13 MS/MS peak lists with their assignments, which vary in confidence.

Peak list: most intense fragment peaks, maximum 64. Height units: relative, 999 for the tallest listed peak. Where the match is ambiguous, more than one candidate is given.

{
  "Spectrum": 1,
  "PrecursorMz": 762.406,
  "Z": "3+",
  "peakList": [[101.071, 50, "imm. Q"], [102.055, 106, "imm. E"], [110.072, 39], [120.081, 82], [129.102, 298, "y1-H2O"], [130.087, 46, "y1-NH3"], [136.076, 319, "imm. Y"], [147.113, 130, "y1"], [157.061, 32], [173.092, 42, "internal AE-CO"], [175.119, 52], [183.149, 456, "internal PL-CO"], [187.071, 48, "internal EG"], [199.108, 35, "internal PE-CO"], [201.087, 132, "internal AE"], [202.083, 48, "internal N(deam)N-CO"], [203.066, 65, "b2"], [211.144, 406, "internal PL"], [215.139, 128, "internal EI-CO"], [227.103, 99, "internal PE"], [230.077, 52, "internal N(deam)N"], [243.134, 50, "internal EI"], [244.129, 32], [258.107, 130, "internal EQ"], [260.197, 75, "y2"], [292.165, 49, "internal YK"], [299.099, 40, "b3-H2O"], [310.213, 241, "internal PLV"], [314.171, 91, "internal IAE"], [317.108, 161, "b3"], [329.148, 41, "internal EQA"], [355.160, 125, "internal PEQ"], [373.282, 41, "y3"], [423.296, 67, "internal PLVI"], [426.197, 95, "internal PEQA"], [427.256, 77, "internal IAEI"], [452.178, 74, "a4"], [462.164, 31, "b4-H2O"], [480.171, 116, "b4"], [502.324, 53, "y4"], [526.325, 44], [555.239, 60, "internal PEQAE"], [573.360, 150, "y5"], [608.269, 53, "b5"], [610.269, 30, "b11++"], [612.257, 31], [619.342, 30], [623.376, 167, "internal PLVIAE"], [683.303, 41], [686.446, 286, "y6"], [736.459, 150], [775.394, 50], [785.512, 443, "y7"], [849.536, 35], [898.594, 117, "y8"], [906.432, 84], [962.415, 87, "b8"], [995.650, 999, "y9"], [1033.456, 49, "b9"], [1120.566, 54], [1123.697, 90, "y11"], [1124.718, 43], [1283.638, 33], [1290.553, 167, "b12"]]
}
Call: SN(deam)NYKPEQAEGAPLVIAEILK
Conf.: 0.65
Other contenders: SNN(deam)YKPEQAEGAPLVIAEILK, 0.30
Measured neutral mass: 2284.196 Da

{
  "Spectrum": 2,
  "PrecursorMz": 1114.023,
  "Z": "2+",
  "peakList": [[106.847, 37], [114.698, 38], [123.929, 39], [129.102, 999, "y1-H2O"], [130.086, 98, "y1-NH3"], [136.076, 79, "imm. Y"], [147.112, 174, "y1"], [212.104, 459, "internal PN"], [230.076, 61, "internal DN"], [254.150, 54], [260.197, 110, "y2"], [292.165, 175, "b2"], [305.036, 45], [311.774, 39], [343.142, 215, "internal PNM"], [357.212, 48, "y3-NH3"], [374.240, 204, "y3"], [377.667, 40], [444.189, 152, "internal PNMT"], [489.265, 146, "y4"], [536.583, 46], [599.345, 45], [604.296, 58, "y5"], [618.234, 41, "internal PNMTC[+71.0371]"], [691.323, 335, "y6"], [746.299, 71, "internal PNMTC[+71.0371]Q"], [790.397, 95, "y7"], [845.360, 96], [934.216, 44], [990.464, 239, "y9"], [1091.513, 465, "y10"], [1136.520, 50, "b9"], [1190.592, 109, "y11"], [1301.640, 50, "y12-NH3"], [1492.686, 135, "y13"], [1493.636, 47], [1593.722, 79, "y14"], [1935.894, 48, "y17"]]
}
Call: YKPNMTC[+71.0371]QVTGE[+14.0157]VSDDNLK
Conf.: 0.40
Other contenders: none found
Measured neutral mass: 2226.031 Da

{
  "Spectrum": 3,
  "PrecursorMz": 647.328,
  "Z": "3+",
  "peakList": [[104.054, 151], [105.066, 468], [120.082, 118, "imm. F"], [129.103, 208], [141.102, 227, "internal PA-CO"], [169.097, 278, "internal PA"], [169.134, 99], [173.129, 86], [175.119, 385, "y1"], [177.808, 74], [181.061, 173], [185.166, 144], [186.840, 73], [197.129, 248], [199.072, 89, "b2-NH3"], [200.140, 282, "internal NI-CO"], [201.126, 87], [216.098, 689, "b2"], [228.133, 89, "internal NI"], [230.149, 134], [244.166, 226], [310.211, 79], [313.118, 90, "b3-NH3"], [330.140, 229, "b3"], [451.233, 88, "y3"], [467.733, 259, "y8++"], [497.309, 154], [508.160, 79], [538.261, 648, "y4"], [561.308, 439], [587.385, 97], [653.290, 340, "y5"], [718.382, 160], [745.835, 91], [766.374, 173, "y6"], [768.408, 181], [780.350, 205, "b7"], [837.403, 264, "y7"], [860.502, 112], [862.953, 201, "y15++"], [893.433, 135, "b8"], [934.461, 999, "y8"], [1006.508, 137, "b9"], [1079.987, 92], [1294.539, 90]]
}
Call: SQNIVTDLLPALDSFER plus a sodium ion in place of a proton (+21.982 Da), site not determined
Conf.: 0.90
Other contenders: none found
Measured neutral mass: 1938.962 Da

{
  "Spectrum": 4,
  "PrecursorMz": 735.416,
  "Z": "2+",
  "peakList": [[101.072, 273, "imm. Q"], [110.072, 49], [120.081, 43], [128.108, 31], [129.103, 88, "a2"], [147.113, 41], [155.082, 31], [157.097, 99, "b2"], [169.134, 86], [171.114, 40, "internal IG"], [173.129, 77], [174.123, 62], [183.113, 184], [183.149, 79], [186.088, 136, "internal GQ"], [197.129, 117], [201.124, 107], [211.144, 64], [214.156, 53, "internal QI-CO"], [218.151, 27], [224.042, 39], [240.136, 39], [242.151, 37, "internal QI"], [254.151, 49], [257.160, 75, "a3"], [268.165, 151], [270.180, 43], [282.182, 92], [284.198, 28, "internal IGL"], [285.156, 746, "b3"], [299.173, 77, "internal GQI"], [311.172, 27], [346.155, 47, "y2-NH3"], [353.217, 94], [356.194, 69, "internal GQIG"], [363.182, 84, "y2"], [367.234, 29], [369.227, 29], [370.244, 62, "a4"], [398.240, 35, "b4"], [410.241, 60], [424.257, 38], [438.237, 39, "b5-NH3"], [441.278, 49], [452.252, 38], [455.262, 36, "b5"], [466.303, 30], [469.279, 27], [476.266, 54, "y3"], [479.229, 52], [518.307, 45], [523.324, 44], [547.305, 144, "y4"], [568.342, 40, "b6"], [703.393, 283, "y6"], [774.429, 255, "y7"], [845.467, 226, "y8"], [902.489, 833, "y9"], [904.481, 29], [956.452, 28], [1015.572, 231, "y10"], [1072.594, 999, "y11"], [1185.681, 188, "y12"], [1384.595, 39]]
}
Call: VGQIGLGAAGVAIC[+71.0371]R[+14.0157]
Conf.: 0.40
Other contenders: none found
Measured neutral mass: 1468.817 Da

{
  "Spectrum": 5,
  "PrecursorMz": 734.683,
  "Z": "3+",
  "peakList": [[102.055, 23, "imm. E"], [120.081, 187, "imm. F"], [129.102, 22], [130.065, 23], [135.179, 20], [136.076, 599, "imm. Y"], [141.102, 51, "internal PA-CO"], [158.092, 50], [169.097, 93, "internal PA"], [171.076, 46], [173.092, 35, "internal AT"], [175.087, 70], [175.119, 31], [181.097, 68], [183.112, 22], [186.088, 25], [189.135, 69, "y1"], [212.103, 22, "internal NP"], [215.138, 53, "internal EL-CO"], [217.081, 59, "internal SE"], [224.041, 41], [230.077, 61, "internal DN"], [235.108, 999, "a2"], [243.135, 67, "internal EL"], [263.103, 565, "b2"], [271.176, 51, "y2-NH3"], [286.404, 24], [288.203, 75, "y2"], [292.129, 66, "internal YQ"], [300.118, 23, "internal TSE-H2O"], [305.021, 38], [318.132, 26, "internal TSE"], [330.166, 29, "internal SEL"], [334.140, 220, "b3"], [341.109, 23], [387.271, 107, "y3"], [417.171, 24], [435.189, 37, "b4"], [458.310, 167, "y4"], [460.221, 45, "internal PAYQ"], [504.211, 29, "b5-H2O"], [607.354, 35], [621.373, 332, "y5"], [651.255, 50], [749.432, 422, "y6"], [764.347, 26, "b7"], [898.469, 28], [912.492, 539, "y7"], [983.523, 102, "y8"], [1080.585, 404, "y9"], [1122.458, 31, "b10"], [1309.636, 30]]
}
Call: DFATSELEDNPAYQYAVVR(me)
Conf.: 0.90
Other contenders: none found
Mods: methylation on R19
Theoretical neutral mass: 2201.0277 Da
Explained intensity: 89%
Measured neutral mass: 2201.027 Da

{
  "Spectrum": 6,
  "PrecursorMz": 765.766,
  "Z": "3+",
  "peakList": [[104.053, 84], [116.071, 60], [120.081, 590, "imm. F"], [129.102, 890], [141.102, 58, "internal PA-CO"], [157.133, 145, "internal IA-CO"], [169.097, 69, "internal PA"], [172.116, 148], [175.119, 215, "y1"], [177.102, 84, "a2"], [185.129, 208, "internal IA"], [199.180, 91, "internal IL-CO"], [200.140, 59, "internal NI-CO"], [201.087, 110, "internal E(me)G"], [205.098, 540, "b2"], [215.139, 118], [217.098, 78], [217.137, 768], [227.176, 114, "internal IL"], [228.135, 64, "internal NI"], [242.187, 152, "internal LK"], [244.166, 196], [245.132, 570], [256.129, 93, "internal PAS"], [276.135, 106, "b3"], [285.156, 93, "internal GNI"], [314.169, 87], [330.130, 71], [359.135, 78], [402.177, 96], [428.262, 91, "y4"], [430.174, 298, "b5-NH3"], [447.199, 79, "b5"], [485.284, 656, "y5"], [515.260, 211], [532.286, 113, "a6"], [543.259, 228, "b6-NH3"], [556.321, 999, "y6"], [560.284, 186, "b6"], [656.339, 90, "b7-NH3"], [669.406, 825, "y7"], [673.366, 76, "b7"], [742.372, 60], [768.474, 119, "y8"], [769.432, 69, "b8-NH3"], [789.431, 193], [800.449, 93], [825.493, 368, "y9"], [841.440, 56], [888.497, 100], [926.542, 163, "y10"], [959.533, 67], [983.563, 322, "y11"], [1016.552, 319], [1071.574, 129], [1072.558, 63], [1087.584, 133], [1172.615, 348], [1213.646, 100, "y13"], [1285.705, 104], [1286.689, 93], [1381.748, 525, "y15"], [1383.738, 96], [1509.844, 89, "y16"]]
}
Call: FGAGNILLKPASE(me)GTGVIAGGPVR
Conf.: 0.85
Other contenders: none found
Mods: methylation on E13
Theoretical neutral mass: 2294.2747 Da
Explained intensity: 61%
Measured neutral mass: 2294.276 Da

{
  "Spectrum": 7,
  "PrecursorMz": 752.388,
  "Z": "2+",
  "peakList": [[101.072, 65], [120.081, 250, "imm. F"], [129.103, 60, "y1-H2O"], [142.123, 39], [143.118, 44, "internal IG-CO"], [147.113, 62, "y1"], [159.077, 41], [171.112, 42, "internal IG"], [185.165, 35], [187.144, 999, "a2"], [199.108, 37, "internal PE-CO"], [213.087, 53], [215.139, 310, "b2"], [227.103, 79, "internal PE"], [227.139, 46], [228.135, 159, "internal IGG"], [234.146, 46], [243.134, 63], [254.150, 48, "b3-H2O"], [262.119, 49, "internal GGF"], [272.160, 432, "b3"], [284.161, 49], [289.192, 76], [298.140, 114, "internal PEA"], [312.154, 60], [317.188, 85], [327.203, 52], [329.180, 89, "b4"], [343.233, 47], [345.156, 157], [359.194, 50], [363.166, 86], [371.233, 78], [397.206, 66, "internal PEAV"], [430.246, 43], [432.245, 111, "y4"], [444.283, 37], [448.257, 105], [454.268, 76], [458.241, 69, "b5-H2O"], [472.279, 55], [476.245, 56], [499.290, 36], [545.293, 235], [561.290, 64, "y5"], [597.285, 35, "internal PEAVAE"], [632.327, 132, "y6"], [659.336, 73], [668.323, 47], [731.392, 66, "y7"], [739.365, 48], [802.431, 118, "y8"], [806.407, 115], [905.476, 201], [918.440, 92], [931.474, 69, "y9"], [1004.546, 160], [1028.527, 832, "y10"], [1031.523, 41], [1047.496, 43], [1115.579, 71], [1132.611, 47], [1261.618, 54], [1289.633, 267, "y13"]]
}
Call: TIGGFPEAVAEAAE(me)K
Conf.: 0.85
Other contenders: none found
Mods: methylation on E14
Theoretical neutral mass: 1502.7617 Da
Explained intensity: 62%
Measured neutral mass: 1502.761 Da

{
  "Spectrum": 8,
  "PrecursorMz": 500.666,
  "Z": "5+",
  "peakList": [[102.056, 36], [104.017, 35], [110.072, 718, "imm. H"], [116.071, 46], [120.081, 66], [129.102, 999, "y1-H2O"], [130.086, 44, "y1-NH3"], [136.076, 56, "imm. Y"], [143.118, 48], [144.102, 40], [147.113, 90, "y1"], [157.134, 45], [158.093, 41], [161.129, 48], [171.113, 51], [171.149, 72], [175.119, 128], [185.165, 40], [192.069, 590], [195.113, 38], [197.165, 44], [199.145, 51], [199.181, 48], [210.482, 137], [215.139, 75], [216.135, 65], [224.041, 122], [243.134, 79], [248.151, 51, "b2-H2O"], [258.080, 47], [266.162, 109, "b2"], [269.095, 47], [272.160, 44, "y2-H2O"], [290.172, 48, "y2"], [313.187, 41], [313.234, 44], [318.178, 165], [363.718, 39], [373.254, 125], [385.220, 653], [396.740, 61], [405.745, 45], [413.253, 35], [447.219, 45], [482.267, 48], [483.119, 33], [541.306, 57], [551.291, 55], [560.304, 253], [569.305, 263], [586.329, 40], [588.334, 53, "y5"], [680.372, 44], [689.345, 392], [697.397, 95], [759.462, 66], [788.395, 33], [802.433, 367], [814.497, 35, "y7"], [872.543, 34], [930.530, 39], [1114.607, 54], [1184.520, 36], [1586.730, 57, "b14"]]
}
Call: HKPTYTPHVDTGDHVIIINAE(me)K
Conf.: 0.40
Other contenders: none found
Measured neutral mass: 2498.294 Da

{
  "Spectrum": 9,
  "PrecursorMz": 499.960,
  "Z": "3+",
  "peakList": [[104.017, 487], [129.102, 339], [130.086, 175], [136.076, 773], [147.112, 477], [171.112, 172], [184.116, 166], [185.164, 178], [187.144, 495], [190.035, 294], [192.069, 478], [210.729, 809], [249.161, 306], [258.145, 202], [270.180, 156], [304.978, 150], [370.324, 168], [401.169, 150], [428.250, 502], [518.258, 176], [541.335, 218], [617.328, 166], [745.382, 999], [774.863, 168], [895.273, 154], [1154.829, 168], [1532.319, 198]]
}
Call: no reliable match
Measured neutral mass: 1496.858 Da

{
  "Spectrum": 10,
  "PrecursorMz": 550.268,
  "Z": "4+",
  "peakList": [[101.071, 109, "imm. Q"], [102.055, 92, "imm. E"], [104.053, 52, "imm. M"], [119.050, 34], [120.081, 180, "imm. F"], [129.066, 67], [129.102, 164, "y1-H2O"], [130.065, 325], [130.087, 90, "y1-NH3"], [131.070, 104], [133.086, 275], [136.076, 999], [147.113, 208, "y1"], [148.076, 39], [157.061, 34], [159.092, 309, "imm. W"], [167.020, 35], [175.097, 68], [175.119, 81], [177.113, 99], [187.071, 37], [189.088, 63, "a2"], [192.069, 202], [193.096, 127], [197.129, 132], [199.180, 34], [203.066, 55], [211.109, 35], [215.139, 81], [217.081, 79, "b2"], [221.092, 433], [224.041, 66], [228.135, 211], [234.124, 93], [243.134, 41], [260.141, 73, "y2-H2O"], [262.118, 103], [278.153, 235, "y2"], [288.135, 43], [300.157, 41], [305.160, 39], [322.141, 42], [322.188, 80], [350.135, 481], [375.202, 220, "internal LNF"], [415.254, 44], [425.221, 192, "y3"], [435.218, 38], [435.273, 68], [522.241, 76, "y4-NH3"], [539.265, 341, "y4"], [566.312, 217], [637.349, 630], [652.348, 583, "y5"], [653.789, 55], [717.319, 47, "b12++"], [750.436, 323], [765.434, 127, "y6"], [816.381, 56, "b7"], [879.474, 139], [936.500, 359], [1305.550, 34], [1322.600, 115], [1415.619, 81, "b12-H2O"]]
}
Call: TN(deam)GKREETWSDQILNFMK
Conf.: 0.40
Other contenders: none found
Measured neutral mass: 2197.043 Da

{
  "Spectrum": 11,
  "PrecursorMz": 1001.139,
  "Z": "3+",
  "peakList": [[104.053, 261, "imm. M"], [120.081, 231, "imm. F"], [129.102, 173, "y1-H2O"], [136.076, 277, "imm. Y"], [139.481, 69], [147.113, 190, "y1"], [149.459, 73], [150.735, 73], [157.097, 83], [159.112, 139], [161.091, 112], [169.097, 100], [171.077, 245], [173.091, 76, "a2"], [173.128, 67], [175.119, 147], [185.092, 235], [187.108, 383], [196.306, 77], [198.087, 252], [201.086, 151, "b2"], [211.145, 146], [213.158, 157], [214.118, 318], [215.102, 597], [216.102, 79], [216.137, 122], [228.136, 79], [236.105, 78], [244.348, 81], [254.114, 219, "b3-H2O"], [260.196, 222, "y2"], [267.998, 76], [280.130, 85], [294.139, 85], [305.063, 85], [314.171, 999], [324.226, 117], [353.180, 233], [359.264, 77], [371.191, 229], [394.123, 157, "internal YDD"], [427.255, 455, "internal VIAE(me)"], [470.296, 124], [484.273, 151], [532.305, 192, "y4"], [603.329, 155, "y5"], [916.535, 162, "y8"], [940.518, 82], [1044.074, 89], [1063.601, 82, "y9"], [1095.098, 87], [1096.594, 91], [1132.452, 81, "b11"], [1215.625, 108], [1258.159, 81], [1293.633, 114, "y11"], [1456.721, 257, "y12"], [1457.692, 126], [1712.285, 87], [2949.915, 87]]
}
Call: EAAGNETAEQMVQSVYDDFTVIAE(me)ELK
Conf.: 0.20
Other contenders: EAAGNETAEQMVQSVYDDFTVIAEE(me)LK, 0.20
Measured neutral mass: 3000.395 Da

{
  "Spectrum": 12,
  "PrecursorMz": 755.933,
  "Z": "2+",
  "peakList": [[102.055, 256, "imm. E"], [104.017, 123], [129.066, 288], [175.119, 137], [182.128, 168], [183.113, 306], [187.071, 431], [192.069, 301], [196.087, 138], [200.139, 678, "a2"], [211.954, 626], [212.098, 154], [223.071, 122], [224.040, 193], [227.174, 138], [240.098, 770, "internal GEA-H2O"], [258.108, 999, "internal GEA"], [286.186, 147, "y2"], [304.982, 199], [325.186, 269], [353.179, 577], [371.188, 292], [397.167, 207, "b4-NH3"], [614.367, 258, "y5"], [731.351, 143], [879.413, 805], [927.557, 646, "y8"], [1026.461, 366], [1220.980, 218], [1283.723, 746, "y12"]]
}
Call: QVGEAVSILNLTPR(me)
Conf.: 0.35
Other contenders: none found
Measured neutral mass: 1509.851 Da

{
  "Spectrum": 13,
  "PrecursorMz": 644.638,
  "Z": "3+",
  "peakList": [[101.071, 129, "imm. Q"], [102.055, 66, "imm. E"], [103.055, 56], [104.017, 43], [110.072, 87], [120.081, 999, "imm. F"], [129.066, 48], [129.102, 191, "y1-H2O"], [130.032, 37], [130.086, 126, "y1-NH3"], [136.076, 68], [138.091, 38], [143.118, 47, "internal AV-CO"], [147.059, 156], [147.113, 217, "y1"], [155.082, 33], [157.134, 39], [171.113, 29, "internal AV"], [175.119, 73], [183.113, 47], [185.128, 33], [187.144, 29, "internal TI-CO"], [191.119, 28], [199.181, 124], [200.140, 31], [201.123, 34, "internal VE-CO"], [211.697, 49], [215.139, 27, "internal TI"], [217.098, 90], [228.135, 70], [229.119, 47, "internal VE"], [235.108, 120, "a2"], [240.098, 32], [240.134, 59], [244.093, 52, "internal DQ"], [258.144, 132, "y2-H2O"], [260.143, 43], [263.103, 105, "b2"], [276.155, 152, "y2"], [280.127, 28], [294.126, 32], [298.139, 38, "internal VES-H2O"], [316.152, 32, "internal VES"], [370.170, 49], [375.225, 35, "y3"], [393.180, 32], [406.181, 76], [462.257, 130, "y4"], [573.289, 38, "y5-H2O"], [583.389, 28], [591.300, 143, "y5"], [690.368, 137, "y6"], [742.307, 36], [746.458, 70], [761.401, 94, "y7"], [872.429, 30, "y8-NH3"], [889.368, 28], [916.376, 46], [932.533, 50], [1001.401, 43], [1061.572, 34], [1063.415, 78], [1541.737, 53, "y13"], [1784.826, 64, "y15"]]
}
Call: FDQTIC(pam)LEQAVESVEK + a sodium ion in place of a proton (+21.982 Da) (site open)
Conf.: 0.40
Other contenders: none found
Measured neutral mass: 1930.892 Da

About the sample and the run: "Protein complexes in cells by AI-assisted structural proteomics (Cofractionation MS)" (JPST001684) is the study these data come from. The origin of the sample is Bacillus subtilis subsp. subtilis str. 168. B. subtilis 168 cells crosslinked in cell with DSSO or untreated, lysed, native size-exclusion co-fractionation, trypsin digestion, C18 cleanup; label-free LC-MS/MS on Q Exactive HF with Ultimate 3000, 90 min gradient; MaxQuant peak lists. Cleavage enzyme: trypsin.